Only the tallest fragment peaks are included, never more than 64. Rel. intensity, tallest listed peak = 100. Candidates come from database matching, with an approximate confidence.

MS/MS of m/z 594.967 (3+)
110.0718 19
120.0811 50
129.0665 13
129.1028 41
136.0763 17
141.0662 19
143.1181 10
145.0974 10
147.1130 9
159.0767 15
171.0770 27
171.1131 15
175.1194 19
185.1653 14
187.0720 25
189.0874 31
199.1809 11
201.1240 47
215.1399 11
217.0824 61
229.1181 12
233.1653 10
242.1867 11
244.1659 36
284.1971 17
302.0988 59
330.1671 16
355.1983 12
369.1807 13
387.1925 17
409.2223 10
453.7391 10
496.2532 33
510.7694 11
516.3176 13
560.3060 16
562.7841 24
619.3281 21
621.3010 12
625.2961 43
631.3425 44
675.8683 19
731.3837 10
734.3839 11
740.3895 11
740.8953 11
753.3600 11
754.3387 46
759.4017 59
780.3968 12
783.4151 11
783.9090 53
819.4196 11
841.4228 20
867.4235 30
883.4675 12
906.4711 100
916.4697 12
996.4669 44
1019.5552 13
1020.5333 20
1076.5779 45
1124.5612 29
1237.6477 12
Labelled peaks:
  175.1194 y(1) +R
  409.2223 y(3) +SF
  496.2532 y(4) +S
  625.2961 y(5) +E
  754.3387 y(6) +E
  867.4235 y(7) +L
  996.4669 y(8) +E
  1124.5612 y(9) +K
  562.7841 y(9)²⁺
  1237.6477 y(10) +L
  619.3281 y(10)²⁺
  675.8683 y(11)²⁺ +I
  740.3895 y(12)²⁺ +Q(deam)
  783.9090 y(13)²⁺ +S
  841.4228 y(14)²⁺ +D
  217.0824 b(2) +TD
  916.4697 b(8)
  731.3837 y(12)-H2O²⁺
  189.0874 a(2)
  330.1671 internal SQ(deam)I
  120.0811 F immonium
  740.8953 y(12)²⁺ M+1
Leading candidate: TDSQ(deam)ILKELEESSFR
Confidence: 99%
Mods: deamidation on Q4; Molecular formula: C76H123N19O30; Monoisotopic mass: 1781.8683 Da; Matched intensity: 40%; Bonds covered: 13 of 14; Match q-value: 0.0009; Protein: Insulin receptor (INSR, P06213); Protein positions: 715-729; Species: Homo sapiens; Measured neutral mass: 1781.879 Da; Residues the ladder does not order: S13-F14

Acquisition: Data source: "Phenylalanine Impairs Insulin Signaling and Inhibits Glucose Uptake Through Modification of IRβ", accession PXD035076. Origin (species): Homo sapiens. Sample conditions: strain: HepG2; material: cells; genotype: ectopic expression of FLAG-tagged insulin receptor; extract: anti-FLAG immunoprecipitation of insulin receptor, on-bead trypsin digest. The proteins were cleaved with trypsin. Mass spectrometer Orbitrap Fusion Lumos, fragmentation HCD.